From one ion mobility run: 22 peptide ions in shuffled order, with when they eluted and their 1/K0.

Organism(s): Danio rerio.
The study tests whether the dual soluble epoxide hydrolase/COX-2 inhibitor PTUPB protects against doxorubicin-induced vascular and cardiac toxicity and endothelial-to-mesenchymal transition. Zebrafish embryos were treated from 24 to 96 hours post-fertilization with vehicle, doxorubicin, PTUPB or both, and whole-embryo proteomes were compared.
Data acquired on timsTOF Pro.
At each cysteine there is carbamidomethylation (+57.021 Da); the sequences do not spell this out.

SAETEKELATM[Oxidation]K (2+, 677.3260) RT 20.3 min; 1/K0 = 0.931
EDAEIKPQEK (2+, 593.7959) RT 19.0 min; 1/K0 = 0.903
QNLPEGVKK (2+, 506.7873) RT 20.7 min; 1/K0 = 0.805
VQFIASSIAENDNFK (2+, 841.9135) RT 67.0 min; 1/K0 = 1.067
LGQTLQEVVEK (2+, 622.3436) RT 65.1 min; 1/K0 = 0.893
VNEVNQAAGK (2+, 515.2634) RT 17.8 min; 1/K0 = 0.802
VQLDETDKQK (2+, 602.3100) RT 19.6 min; 1/K0 = 0.907
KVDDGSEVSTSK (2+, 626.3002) RT 17.0 min; 1/K0 = 0.863
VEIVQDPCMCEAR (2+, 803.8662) RT 58.4 min; 1/K0 = 1.003
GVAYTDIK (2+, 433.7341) RT 26.9 min; 1/K0 = 0.778
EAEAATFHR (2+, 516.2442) RT 20.4 min; 1/K0 = 0.831
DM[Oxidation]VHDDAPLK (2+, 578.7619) RT 22.3 min; 1/K0 = 0.855
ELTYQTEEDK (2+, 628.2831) RT 23.6 min; 1/K0 = 0.885
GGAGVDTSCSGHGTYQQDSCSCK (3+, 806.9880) RT 60.8 min; 1/K0 = 0.891
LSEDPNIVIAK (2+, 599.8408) RT 60.8 min; 1/K0 = 0.880
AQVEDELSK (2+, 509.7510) RT 23.5 min; 1/K0 = 0.804
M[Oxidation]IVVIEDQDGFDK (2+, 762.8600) RT 64.8 min; 1/K0 = 0.980
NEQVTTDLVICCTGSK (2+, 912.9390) RT 58.7 min; 1/K0 = 1.075
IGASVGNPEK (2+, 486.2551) RT 22.4 min; 1/K0 = 0.801
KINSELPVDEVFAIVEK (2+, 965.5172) RT 69.3 min; 1/K0 = 1.128
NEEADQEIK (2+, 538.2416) RT 19.1 min; 1/K0 = 0.841
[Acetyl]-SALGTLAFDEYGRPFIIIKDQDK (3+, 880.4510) RT 68.5 min; 1/K0 = 1.016